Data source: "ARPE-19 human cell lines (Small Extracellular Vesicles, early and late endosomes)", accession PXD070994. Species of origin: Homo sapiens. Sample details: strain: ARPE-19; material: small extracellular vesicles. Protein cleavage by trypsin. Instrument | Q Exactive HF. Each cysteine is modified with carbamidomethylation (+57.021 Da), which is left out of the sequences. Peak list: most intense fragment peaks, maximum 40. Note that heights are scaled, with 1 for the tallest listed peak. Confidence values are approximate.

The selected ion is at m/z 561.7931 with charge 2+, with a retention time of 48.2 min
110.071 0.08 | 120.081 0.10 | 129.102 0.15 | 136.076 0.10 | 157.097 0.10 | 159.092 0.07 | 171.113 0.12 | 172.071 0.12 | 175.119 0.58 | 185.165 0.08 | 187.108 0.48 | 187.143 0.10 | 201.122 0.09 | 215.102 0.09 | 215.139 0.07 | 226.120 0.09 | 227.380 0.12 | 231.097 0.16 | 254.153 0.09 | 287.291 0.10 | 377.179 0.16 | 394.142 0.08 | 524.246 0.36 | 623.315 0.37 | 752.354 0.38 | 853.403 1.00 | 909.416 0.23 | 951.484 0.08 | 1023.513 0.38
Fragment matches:
  175.12 y1 +R
  377.18 y3 +SD
  524.25 y4 +F
  623.32 y5 +V
  752.35 y6 +E
  853.40 y7 +T
  1023.51 y9 +GI
  157.10 b2 +VG
  129.10 a2
  171.11 int. GI
  187.14 int. IT-CO
  215.14 int. IT
  231.10 int. TE
  120.08 immonium F
Candidate peptides:
* VGITEVFSDR - 0.99
Modified residues: none | Elemental formula: C49H79N13O17 | Precursor error: -0.0 ppm | Explained intensity: 68% | Cleavages seen: 8 of 9 | Protein match: Alpha-1-antiproteinase (SERPINA1, P34955) | Position in protein: 328-337 | Neutral mass: 1121.572 Da | Cleavage: one end was not made by the enzyme